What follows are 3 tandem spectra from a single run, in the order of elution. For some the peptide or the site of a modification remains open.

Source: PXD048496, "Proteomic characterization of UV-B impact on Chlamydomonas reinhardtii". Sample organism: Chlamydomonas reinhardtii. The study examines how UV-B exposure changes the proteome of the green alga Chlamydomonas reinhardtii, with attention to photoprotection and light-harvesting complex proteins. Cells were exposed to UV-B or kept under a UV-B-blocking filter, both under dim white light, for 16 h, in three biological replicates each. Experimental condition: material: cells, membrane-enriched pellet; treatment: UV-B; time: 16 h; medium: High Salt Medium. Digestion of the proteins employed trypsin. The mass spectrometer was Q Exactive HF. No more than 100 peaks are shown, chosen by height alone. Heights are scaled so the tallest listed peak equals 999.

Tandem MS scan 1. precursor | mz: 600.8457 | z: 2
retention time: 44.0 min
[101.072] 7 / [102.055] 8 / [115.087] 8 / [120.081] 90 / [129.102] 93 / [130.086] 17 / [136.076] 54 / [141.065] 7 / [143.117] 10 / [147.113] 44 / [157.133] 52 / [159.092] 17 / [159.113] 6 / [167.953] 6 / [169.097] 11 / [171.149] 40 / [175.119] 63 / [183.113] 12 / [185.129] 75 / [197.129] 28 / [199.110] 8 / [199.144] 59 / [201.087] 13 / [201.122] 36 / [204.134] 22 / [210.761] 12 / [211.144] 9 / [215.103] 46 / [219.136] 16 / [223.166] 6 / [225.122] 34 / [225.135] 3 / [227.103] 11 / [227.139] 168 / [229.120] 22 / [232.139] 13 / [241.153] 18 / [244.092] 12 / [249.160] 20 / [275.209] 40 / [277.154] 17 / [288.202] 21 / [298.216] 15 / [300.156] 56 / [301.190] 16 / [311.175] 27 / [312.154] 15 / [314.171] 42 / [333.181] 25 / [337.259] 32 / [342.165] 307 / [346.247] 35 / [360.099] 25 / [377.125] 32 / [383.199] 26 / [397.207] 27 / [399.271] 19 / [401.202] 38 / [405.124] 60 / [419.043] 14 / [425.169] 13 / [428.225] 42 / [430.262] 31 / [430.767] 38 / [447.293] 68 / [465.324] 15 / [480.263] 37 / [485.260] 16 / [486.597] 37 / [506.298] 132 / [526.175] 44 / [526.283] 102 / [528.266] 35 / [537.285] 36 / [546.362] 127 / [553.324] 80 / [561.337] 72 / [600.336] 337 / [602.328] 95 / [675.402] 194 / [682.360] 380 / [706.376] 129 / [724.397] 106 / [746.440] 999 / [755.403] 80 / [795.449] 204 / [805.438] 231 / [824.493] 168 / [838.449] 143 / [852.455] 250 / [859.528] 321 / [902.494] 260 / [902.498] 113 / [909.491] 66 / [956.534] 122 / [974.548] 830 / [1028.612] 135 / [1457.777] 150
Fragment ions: y1 +K 147.113, y2 +K 275.209, y3 +A 346.247, y4 +T 447.293, y5 +V 546.362, y6 +E 675.402, y7 +A 746.440, y8 +L 859.528, y8²⁺ 430.262, y9 +D 974.548, b2 +[+27.9949]-VV 227.139, b3 +D 342.165, b5 +LA 526.283, y1-H2O 129.102, y1-NH3 130.086, y9-H2O 956.534, a2 199.144, a3 314.171, int(LA-CO) 157.133, int(VT-H2O) 183.113, int(LA) 185.129, int(AE) 201.087, int(VT) 201.122, int(VD) 215.103, int(DL) 229.120, int(DLA) 300.156, int(AEVT) 401.202, immonium E 102.055
Putative IDs:
- [+27.9949]-VVDLAEVTAKK	favoured
Measured neutral mass: 1199.677 Da

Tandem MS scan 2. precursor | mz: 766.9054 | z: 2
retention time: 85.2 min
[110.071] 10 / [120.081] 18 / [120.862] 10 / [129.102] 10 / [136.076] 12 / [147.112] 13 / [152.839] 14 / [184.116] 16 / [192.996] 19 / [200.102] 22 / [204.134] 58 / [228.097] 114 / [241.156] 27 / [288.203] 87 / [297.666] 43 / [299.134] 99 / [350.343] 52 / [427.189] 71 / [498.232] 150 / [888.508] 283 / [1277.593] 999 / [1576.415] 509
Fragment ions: y1 +K 147.112, y2 +G 204.134, y9 888.508, b2 +[+27.9949]-AQ 228.097, b3 +A 299.134, b4 +Q 427.189, b5 +A 498.232, y1-H2O 129.102, a2 200.102, immonium F 120.081
Putative IDs:
- [+27.9949]-AQAQAFANALTTIGK	probable
Precursor mass error: -2.1 ppm
From protein: Large ribosomal subunit protein bL9c (CHLRE_12g556050v5, A0A2K3D5T7)
Measured neutral mass: 1531.796 Da

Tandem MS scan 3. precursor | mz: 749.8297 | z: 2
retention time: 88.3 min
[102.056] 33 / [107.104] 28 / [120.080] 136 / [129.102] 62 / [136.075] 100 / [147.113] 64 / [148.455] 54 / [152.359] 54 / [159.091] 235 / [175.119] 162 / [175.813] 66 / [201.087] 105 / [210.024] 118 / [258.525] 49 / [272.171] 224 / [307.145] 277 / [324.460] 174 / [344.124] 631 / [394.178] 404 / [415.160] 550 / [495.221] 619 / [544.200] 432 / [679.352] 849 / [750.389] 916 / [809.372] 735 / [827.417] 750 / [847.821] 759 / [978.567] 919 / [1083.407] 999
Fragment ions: y1 +K 147.113, y2 +C[+57.0215] 307.145, y3 +S 394.178, y4 +T 495.221, y6 +AL 679.352, b2 +[+27.9949]-EW 344.124, b3 +A 415.160, b4 +E 544.200, y1-H2O 129.102, int(AE) 201.087, immonium E 102.056, immonium F 120.080, immonium W 159.091
Putative IDs:
- [+27.9949]-EWAEFEALTSC[+57.0215]K	probable
Precursor mass error: +0.2 ppm
From protein: transketolase (CHLRE_02g080200v5, A8IAN1)
Measured neutral mass: 1497.645 Da